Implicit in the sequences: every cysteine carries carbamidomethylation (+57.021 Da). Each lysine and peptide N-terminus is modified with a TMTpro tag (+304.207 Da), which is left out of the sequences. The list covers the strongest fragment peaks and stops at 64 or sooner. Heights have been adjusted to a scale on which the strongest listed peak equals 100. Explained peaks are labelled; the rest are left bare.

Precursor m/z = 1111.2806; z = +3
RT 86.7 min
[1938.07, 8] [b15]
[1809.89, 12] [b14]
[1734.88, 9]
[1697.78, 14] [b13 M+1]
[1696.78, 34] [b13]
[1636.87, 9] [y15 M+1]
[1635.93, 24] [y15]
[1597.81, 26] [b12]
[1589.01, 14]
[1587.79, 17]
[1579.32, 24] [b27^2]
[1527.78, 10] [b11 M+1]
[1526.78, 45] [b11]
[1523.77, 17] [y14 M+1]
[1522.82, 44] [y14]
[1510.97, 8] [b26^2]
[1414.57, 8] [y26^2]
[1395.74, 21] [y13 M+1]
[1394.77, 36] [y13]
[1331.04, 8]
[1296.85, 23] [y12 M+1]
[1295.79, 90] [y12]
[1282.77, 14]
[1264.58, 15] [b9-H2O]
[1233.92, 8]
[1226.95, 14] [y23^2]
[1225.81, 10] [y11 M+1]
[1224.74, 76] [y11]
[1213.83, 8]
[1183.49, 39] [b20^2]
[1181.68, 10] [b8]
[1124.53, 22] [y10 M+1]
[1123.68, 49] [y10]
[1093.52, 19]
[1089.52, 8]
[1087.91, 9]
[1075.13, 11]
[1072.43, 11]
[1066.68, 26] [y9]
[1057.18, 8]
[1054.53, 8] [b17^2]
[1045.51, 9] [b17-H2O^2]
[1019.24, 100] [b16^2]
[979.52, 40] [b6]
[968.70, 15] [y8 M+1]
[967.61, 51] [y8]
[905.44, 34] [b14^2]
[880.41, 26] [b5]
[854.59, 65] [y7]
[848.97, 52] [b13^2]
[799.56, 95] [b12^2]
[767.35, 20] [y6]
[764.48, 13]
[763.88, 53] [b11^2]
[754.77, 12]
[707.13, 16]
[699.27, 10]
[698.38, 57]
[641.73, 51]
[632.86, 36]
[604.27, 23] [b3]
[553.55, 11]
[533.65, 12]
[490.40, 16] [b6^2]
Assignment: EAVFEVSDTMIAVLQVATGVISTLQIHR
P(correct): 99%
Lower-ranked matches: -
PTMs: only the fixed ones; Elemental formula: C142[13C]7H248N36[15N]2O45S; Monoisotopic mass: 3330.8182 Da; Mass error: +0.5 ppm; Bond coverage: 19 of 27; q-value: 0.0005; From protein: Argininosuccinate lyase (Asl, Q91YI0); Position in protein: 330-357; Measured neutral mass: 3330.820 Da; Order not shown by the fragments: E1-A2, F4-E5, S7-D8, T9-I11, T23-I26

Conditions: Organism of origin: Mus musculus. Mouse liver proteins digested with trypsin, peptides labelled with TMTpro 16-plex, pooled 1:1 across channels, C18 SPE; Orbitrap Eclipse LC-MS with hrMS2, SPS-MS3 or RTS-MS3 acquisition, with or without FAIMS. Experimental condition: material: liver; mixed channels: liver from 8 mouse strains (129S1/SvImJ, A/J, C57BL/6J, CAST/EiJ, NOD/ShiLtJ, NZO/HlLtJ, PWK/PhJ, WSB/EiJ). The sample was digested using trypsin. Instrument: Orbitrap Eclipse, CID. The fragment scans are low resolution (about ±0.5 m/z).